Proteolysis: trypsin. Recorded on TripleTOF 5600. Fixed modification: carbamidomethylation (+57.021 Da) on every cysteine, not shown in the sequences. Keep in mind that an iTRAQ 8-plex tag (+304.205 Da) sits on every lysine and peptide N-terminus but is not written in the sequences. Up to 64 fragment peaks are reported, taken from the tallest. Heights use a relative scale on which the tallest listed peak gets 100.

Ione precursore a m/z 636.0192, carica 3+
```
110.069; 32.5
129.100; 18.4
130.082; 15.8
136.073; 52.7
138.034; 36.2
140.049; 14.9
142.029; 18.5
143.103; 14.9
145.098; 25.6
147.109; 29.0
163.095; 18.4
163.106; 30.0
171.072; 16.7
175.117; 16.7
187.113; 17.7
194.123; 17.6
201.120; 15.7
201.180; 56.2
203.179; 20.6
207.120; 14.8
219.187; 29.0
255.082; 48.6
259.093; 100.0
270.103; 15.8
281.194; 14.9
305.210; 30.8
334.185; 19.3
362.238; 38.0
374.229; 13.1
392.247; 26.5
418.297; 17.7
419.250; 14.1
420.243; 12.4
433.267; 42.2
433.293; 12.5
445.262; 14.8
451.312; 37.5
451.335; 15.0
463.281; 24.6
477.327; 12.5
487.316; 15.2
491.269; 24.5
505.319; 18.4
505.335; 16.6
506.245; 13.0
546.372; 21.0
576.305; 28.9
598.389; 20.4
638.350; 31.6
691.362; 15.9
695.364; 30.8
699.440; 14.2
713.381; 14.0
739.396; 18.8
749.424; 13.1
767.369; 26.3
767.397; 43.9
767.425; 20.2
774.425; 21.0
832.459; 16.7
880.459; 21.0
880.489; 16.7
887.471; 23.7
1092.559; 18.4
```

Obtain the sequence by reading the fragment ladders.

Precursor: m/z 636.0192; charge: 3+; neutral mass: 1905.036 Da.

y ladder from the C-terminus, baseline water + proton = 19.018:
y1 451.312: +432.294 = K(+304.21)
y2 598.389: +147.077 = F
y3 699.440: +101.051 = T
From the final y ion to the whole peptide (MH+): 1206.60 = an open gap

b ions read from the N-terminal end; the starting point is a proton (1.007):
b1 362.238: +361.231 = G with the terminal +304.21
b2 491.269: +129.031 = E
b3 638.350: +147.081 = F
b4 767.397: +129.047 = E

Between the cleavages of b 767.397 and y 699.440, by the precursor mass: 440.21 = an open gap

Combined: GEFE[440.21 Da]TFK. These steps give only the mass of each gap.

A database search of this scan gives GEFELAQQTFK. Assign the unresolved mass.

The gap of 440.21 is LAQQ, calculated 440.238.
Calculated mass 1905.046 Da; observed 1905.036 Da.

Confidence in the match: 99%
Peak identities:
* 451.31 = y1
* 598.39 = y2
* 699.44 = y3
* 362.24 = b1
* 491.27 = b2
* 638.35 = b3
* 767.40 = b4
* 880.46 = b5
* 463.28 = a2
* 739.40 = a4